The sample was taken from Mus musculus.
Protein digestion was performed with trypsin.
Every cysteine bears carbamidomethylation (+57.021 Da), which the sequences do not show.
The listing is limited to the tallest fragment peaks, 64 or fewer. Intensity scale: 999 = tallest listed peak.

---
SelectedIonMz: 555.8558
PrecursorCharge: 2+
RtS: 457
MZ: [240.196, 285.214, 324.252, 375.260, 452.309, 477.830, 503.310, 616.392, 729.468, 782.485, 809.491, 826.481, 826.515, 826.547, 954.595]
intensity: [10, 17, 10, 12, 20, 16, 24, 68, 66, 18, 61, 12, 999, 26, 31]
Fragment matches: 826.515 -> y7; 954.595 -> y8; 809.491 -> y7-NH3
Interpretation: RKIQLLPSR
P(correct): 55%
Precursor neutral mass: 1109.697 Da